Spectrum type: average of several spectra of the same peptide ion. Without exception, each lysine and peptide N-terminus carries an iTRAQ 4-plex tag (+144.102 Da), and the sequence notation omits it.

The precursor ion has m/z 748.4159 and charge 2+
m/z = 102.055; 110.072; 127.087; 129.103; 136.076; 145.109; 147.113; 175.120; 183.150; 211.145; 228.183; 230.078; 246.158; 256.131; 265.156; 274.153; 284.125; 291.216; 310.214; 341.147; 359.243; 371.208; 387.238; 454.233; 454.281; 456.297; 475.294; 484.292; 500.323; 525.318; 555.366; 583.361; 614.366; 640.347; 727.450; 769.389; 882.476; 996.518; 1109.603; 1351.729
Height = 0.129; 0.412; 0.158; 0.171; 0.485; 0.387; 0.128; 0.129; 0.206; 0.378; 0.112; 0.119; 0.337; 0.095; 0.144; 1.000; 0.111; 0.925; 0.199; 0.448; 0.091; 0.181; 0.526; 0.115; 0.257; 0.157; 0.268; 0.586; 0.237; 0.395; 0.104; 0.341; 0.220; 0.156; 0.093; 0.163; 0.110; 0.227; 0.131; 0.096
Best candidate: EIINLEDAYK
P(correct): 99%
Alternative assignments: none close
Molecular formula: C62[13C]6H110N14[15N]2O21
Bonds covered: 9 of 9
Assigned peaks: 274.153: b1, 291.216: y1, 387.238: b2, 136.076: imm(Y), 525.318: y3, 145.109: tag ion, 246.158: a1, 454.281: y2, 500.323: b3, 996.518: y7, 614.366: b4, 769.389: y5, 640.347: y4, 1109.603: y8, 102.055: imm(E), 882.476: y6, 727.450: b5, 359.243: a2

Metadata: The sample originates from Plasmodium falciparum. The data were collected using HCD fragmentation.